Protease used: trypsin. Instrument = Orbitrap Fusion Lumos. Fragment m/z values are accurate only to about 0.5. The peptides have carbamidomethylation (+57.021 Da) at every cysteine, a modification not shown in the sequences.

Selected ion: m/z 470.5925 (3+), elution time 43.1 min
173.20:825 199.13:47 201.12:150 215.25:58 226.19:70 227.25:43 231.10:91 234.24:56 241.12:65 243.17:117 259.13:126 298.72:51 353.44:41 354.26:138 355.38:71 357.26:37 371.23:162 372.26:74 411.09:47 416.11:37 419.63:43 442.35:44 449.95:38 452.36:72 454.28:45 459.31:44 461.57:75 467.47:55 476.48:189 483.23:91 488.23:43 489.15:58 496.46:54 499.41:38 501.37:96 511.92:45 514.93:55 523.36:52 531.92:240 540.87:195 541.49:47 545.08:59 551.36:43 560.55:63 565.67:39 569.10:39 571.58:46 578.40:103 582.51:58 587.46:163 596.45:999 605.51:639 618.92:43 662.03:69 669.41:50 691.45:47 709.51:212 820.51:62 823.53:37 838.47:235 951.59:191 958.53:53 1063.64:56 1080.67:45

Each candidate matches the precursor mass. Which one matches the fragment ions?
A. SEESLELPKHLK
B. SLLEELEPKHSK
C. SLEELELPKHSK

Candidate C. b and y ions matched in the spectrum: 3 for A, 10 for B and 17 for C.

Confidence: 99%
Labelled peaks: 596.45 (y5), 173.20 (a2), 605.51 (y10++), 531.92 (y9-H2O++), 838.47 (y7), 709.51 (y6), 540.87 (y9++), 951.59 (y8), 476.48 (y8++), 371.23 (y3), 201.12 (b2), 354.26 (y3-NH3), 578.40 (y5-H2O), 662.03 (y11++), 820.51 (y7-H2O), 234.24 (y2), 1063.64 (y9-NH3), 298.72 (y5++), 691.45 (y6-H2O), 1080.67 (y9), 459.31 (b4), 499.41 (y4)